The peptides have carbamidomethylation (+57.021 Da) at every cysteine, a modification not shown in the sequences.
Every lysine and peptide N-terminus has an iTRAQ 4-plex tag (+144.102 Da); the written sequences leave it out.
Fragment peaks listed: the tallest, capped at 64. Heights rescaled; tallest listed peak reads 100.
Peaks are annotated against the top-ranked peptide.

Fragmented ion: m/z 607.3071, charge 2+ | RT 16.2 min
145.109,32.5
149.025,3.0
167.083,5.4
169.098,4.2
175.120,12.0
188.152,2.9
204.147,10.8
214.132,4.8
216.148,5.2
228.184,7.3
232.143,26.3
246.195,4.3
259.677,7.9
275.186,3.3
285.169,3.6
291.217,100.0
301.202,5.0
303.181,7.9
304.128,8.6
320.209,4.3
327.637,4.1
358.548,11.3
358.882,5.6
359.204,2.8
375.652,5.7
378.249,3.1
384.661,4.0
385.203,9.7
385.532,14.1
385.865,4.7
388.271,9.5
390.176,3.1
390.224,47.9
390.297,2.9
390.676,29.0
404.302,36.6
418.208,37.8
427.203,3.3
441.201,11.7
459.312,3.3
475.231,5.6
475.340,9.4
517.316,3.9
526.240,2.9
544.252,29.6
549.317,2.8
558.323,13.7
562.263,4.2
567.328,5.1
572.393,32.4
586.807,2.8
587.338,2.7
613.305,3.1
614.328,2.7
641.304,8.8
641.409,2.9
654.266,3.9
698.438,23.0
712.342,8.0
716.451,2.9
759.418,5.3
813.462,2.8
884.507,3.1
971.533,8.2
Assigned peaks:
m/z 291.217: y1 +K
m/z 404.302: y2 +L
m/z 475.340: y3 +A
m/z 572.393: y4 +P
m/z 232.143: b1 +S
m/z 303.181: b2 +A
m/z 418.208: b3 +D
m/z 475.231: b4 +G
m/z 641.409: y5-H3PO4
m/z 698.438: y6-H3PO4
m/z 813.462: y7-H3PO4
m/z 884.507: y8-H3PO4
m/z 285.169: b2-H2O
m/z 544.252: b5-H3PO4
m/z 641.304: b6-H3PO4
m/z 712.342: b7-H3PO4
m/z 204.147: a1
m/z 275.186: a2
m/z 558.323: parent-H3PO4²⁺
m/z 169.098: internal PA
m/z 145.109: tag ion
ID: SADGS[Phospho]PALK (confidence 0.99)
Chemical formula: C43[13C]6H85N12[15N]2O19P | Mass error: +0.1 ppm | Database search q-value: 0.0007 | Observed mass: 1212.600 Da | Order taken from the database: none

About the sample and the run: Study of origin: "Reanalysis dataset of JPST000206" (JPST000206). The sample was prepared from Homo sapiens. Conditions of this sample: strain: HCT116; material: cells; extract: IMAC phosphopeptide enrichment; itraq mix: metastatic clone (116, 117) and non-metastatic parent clone (114, 115). enzyme=trypsin. For these measurements the instrument was LTQ Orbitrap Velos.